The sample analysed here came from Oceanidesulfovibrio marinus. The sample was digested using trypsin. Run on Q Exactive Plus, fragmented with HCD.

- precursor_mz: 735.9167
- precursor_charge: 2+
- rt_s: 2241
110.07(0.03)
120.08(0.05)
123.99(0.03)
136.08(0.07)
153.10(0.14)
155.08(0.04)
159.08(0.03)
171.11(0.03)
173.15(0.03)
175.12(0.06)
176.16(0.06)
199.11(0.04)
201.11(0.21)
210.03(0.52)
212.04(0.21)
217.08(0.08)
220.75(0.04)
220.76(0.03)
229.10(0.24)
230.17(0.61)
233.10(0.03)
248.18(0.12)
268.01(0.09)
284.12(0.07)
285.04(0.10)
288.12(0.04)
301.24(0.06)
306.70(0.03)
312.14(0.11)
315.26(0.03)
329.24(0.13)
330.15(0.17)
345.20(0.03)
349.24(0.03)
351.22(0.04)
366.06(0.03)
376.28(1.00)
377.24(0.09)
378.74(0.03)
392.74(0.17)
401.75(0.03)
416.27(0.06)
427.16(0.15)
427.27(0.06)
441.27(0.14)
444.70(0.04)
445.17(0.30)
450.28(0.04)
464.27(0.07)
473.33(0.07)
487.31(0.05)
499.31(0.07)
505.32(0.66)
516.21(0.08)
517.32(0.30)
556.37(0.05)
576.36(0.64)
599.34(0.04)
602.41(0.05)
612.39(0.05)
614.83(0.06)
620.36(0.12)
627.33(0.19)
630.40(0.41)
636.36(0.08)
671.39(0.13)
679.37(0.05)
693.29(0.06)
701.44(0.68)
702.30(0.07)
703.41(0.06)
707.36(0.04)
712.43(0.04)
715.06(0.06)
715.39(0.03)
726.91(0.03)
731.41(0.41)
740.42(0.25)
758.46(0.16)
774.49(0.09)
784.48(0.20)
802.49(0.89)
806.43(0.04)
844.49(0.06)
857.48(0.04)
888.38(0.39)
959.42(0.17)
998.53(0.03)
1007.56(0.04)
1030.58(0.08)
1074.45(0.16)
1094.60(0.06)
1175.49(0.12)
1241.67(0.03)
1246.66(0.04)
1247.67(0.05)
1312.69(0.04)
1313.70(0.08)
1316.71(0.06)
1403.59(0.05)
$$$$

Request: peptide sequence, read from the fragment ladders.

A precursor at m/z 735.9167 with charge 2+ means a neutral mass of 1469.819 Da.

The y series is read from the C-terminus and starts from water plus a proton (19.018):
y1 376.28: +357.26 = K(+229.16)
y2 505.32: +129.04 = E
y4 731.41: +226.09 = maybe E + P; order not shown
y5 844.49: +113.08 = L/I
y6 1007.56: +163.07 = Y
y7 1094.60: +87.04 = S
From: last y ion; to: whole peptide (MH+); difference: 376.23 = F with the terminal +229.16

b series, N-terminal end first, starting from the mass of a proton (1.007):
b1 377.24: +376.23 = F with the terminal +229.16
b2 464.27: +87.03 = S
b3 627.33: +163.06 = Y
b4 740.42: +113.09 = L/I

From these steps alone: (tmt)-FSYL(226.09 Da)EK(tmt). Leu and Ile weigh the same, so both are written L.

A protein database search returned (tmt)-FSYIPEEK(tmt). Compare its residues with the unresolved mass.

PE weighs 226.095, for the gap of 226.09.
The peptide's calculated mass is 1469.817 Da.

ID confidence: confident
Annotation:
120.08: imm F
136.08: imm Y
230.17: intact tag
349.24: a1
376.28: y1
377.24: b1
464.27: b2
487.31: y2-H2O
505.32: y2
599.34: a3
627.33: b3
712.43: a4
726.91: p-H2O^2
731.41: y4
740.42: b4
844.49: y5
1007.56: y6
1094.60: y7